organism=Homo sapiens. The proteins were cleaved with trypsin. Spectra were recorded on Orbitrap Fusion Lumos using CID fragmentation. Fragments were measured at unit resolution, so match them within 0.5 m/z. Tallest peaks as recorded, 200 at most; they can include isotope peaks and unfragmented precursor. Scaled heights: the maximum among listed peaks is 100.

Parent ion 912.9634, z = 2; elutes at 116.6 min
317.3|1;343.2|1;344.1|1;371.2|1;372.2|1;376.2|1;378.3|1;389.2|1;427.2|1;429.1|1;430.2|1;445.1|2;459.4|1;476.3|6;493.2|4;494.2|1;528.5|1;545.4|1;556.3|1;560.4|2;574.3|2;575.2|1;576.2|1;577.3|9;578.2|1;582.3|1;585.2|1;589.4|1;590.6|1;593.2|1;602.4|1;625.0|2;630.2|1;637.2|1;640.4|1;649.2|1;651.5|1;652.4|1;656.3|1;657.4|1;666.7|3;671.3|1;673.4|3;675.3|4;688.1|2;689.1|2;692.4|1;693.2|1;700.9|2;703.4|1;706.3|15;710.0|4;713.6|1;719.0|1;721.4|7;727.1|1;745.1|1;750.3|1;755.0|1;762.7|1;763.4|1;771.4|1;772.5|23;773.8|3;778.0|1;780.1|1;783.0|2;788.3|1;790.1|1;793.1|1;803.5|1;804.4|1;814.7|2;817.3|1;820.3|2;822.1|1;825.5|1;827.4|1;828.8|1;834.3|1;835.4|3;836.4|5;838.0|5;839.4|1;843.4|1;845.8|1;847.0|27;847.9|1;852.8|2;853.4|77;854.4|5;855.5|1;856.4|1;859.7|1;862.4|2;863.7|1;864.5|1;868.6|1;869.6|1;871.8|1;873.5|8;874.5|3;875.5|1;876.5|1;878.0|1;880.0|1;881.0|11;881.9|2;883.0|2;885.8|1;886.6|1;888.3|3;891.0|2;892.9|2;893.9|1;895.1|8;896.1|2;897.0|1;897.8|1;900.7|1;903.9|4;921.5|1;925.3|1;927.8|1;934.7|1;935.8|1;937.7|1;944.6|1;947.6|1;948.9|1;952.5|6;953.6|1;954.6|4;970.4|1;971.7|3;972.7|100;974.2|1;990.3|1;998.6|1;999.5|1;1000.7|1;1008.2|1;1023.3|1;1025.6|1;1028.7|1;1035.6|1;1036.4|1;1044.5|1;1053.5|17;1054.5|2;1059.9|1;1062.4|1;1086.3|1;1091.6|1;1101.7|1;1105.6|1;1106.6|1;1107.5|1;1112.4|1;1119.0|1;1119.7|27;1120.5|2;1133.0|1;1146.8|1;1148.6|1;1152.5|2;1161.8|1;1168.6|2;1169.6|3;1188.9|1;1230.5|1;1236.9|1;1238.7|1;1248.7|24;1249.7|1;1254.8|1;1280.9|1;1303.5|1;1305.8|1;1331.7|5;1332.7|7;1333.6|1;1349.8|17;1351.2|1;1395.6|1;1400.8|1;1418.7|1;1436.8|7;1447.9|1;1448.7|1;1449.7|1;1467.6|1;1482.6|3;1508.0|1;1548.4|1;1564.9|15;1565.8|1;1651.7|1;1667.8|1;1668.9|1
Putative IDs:
* (+229.16)-LSDQVTVFETSQQN [0.99]
Modifications: a TMT 6/10/11-plex tag on the N-terminus; Elemental formula: C75[13C]4H126N19[15N]O29; Monoisotopic mass: 1823.9104 Da; Precursor error: +1.0 ppm; Intensity explained: 63%; Bond coverage: 10 of 13; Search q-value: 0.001; Protein's organism: Homo sapiens; Peptide ends: one end was not made by the enzyme
Matched peaks: 476.3 is y4+, 577.3 is y5+ +T, 706.3 is y6+ +E, 853.4 is y7+ +F, 952.5 is y8+ +V, 1053.5 is y9+ +T, 1482.6 is y13+, 673.4 is b4+, 772.5 is b5+ +V, 873.5 is b6+ +T, 972.7 is b7+ +V, 1119.7 is b8+ +F, 1248.7 is b9+ +E, 1349.8 is b10+ +T, 1436.8 is b11+ +S, 1564.9 is b12+ +Q, 560.4 is y5-NH3+, 835.4 is y7-H2O+, 836.4 is y7-NH3+, 954.6 is b7-H2O+, 1331.7 is b10-H2O+, 1332.7 is b10-NH3+, 903.9 is prec-H2O++, 578.2 is y5+ iso1, 854.4 is y7+ iso1, 874.5 is b6+ iso1, 953.6 is y8+ iso1, 1054.5 is y9+ iso1, 1249.7 is b9+ iso1, 1333.6 is b10-NH3+ iso1, 1565.8 is b12+ iso1